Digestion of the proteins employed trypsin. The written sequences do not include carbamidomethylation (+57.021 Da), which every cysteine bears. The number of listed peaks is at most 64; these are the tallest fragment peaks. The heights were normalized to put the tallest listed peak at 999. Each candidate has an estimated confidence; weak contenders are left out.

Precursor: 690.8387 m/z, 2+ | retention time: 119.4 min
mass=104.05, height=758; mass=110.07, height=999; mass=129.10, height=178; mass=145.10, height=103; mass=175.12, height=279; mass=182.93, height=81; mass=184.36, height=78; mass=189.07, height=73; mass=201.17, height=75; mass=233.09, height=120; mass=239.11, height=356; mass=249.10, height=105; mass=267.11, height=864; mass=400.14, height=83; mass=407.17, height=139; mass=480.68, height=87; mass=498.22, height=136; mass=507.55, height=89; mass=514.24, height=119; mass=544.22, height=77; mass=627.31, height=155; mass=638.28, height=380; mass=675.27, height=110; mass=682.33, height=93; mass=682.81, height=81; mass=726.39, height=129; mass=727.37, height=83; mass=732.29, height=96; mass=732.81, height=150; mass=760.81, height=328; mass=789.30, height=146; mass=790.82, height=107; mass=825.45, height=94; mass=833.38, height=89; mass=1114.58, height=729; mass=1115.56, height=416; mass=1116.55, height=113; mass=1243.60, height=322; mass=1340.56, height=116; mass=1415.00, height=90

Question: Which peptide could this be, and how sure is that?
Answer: HEGTMVVISHDR
Match confidence: high

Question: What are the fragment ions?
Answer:
175.12 → y1
514.24 → y4
627.31 → y5
726.39 → y6
825.45 → y7
1114.58 → y10
1243.60 → y11
267.11 → b2
249.10 → b2-H2O
407.17 → b4-H2O
239.11 → a2
682.33 → parent-NH3 2+
233.09 → internal-TM
104.05 → Imm-M
110.07 → Imm-H

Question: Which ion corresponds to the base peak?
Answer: The signal at m/z 110.07 corresponds to Imm-H, namely the immonium ion of histidine.

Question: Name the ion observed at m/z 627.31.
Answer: Assignment for m/z 627.31: y5, i.e. the last 5 residues (ISHDR), charge 1+.

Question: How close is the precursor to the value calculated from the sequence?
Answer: A theoretical m/z of 690.8381 puts the error at +0.9 ppm.

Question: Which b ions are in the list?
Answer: b2.